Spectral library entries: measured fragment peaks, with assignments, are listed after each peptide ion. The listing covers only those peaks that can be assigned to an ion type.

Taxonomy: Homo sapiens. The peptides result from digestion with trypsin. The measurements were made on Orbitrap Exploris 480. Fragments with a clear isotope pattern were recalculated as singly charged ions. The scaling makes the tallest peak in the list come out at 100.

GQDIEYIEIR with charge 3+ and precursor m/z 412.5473
136.076  100.0 "immonium Y"
158.092  17.8 "a2+"
169.061  17.9 "b2-NH3+"
175.119  48.2 "y1+"
186.087  29.1 "b2+"
200.121  3.3 "y3-H2O++"
201.123  37.0 "internal DI-CO"
215.139  11.8 "internal IE-CO"
229.118  9.2 "internal DI"
243.134  11.6 "internal IE"
244.093  4.4 "internal QD"
265.669  2.8 "y4++"
271.177  8.5 "y2-NH3+"
284.088  23.3 "b3-NH3+"
288.203  62.9 "y2+"
301.114  45.9 "b3+"
358.161  7.8 "internal DIE"
386.203  6.5 "a4+"
397.172  2.9 "b4-NH3+"
399.235  12.9 "y3-H2O+"
414.198  6.8 "b4+"
417.246  95.9 "y3+"
530.330  37.2 "y4+"
543.241  5.0 "b5+"
693.393  21.4 "y5+"
804.424  3.1 "y6-H2O+"
822.435  9.0 "y6+"
ID confidence: 99%

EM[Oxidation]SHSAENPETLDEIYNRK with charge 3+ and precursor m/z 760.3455
310.140  21.5 "internal PET-H2O"
328.150  14.0 "internal PET"
451.668  16.9 "b8++"
525.785  12.0 "y8++"
576.307  16.9 "y9++"
580.320  50.8 "y4+"
606.232  15.0 "b11-H2O++"
615.243  15.2 "b11++"
689.354  23.6 "y11++"
693.403  35.2 "y5+"
739.011  17.1 "precursor-CH4SO+++"
754.343  36.5 "precursor-H2O+++"
788.285  18.5 "b7+"
822.445  44.8 "y6+"
838.333  19.6 "b8-CH4SO+"
884.321  38.1 "b8-H2O+"
885.308  18.3 "b8-NH3+"
889.928  11.8 "y15++"
902.330  100.0 "b8+"
937.472  87.1 "y7+"
1001.985  13.4 "y17++"
1050.556  46.7 "y8+"
1151.606  71.5 "y9+"
ID confidence: 99%

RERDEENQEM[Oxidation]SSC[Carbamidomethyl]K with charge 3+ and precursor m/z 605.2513
279.143  11.8 "b4++"
290.117  2.5 "y2-NH3+"
307.143  10.5 "y2+"
343.664  2.7 "b5++"
394.177  4.2 "y3+"
408.186  2.8 "b6++"
465.206  2.6 "b7++"
465.707  3.0 "b7++ 13C"
481.206  2.6 "y4+"
529.236  7.3 "b8++"
557.281  3.2 "b4+"
564.244  3.5 "y5-CH4SO+"
583.920  100.0 "precursor-CH4SO+++"
593.757  15.8 "b9++"
599.251  7.4 "precursor-H2O+++"
599.580  9.0 "precursor-NH3+++"
667.276  3.7 "b10++"
667.777  3.8 "b10++ 13C"
693.286  2.7 "y6-CH4SO+"
710.791  3.2 "b11++"
745.302  4.2 "b12-H2O++"
754.307  5.6 "b12++"
820.325  4.1 "y13-H2O++"
834.326  3.1 "b13++"
ID confidence: 99%